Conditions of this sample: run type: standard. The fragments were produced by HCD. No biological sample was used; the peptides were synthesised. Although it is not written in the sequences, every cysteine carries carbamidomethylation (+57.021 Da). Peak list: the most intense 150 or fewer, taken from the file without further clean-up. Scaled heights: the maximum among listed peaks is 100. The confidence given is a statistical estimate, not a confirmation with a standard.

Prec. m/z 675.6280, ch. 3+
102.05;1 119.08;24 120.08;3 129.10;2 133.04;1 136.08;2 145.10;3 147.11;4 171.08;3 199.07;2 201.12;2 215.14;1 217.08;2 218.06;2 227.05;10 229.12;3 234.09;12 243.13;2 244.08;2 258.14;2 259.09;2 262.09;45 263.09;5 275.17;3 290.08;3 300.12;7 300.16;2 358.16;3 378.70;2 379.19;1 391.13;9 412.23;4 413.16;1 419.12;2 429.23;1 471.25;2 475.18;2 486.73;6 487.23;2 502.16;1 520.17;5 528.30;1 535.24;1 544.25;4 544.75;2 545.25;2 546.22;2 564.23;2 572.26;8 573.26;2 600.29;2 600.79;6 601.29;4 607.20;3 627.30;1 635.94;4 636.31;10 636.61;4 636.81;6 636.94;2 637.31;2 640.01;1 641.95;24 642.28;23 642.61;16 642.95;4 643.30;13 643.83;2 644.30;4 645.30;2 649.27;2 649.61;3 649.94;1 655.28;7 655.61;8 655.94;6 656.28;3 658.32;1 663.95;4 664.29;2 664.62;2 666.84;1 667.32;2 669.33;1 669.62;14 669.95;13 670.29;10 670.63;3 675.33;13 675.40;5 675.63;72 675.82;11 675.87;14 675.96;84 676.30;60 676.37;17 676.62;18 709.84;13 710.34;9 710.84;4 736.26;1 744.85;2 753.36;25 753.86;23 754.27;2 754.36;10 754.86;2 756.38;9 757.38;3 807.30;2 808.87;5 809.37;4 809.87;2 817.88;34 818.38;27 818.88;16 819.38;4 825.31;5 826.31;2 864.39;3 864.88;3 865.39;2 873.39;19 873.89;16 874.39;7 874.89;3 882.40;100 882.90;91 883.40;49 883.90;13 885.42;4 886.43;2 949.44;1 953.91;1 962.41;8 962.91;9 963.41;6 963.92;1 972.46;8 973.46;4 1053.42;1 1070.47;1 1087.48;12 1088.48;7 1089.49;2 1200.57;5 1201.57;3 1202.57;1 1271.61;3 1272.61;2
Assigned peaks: 147.11 (y1 +K), 275.17 (y2 +Q), 412.23 (y3 +H), 572.26 (y4 +C), 643.30 (y5 +A), 756.38 (y6 +L), 378.70 (y6(2+)), 885.42 (y7 +E), 972.46 (y8 +S), 486.73 (y8(2+)), 1087.48 (y9 +D), 544.25 (y9(2+)), 1200.57 (y10 +L), 600.79 (y10(2+)), 1271.61 (y11 +A), 636.31 (y11(2+)), 709.84 (y12(2+) +F), 753.36 (y13(2+) +S), 817.88 (y14(2+) +E), 882.40 (y15(2+) +E), 962.41 (y16(2+) +C), 641.95 (y16(3+)), 262.09 (b2 +TC), 391.13 (b3 +E), 520.17 (b4 +E), 607.20 (b5 +S), 754.27 (b6 +F), 825.31 (b7 +A), 1053.42 (b9 +LD), 129.10 (y1-H2O), 258.14 (y2-NH3), 535.24 (y9-H2O(2+)), 627.30 (y11-H2O(2+)), 744.85 (y13-NH3(2+)), 808.87 (y14-H2O(2+)), 873.39 (y15-H2O(2+)), 953.91 (y16-NH3(2+)), 244.08 (b2-H2O), 502.16 (b4-H2O), 736.26 (b6-H2O), 807.30 (b7-H2O), 234.09 (a2), 669.62 (parent-H2O(3+)), 675.63 (parent(3+)), 199.07 (internal ES-H2O), 201.12 (internal LD-CO), 215.14 (internal EL-CO), 217.08 (internal ES), 229.12 (internal LD), 243.13 (internal EL), 259.09 (internal EE), 290.08 (internal CE), 300.16 (internal ALD), 419.12 (internal CEE), 102.05 (imm. E), 120.08 (imm. F), 133.04 (imm. C(cam)), 263.09 (b2 13C), 379.19 (y6(2+) 13C), 487.23 (y8(2+) 13C), 544.75 (y9(2+) 13C), 545.25 (y9(2+) 13C2), 573.26 (y4 13C), 601.29 (y10(2+) 13C), 636.81 (y11(2+) 13C), 637.31 (y11(2+) 13C2), 642.28 (y16(3+) 13C), 642.61 (y16(3+) 13C2), 642.95 (y16(3+) 13C3), 644.30 (y5 13C), 669.95 (parent-H2O(3+) 13C), 670.29 (parent-H2O(3+) 13C2), 670.63 (parent-H2O(3+) 13C3), 675.96 (parent(3+) 13C), 676.30 (parent(3+) 13C2), 710.34 (y12(2+) 13C), 710.84 (y12(2+) 13C2), 753.86 (y13(2+) 13C), 754.36 (y13(2+) 13C2), 754.86 (y13(2+) 13C3), 757.38 (y6 13C), 809.37 (y14-H2O(2+) 13C), 809.87 (y14-H2O(2+) 13C2), 818.38 (y14(2+) 13C), 818.88 (y14(2+) 13C2), 819.38 (y14(2+) 13C3), 826.31 (b7 13C), 873.89 (y15-H2O(2+) 13C), 874.39 (y15-H2O(2+) 13C2), 882.90 (y15(2+) 13C), 883.40 (y15(2+) 13C2), 883.90 (y15(2+) 13C3), 886.43 (y7 13C), 962.91 (y16(2+) 13C), 963.41 (y16(2+) 13C2), 963.92 (y16(2+) 13C3), 973.46 (y8 13C), 1088.48 (y9 13C), 1089.49 (y9 13C2), 1201.57 (y10 13C), 1202.57 (y10 13C2), 1272.61 (y11 13C)
Peptide: TCEESFALDSELACHQK
Estimated probability: 99%
Elemental formula: C83H129N23O32S2
Calculated mass: 2023.8615 Da
Share of listed intensity explained: 83%
Neutral mass: 2023.862 Da
Order not shown by the fragments: none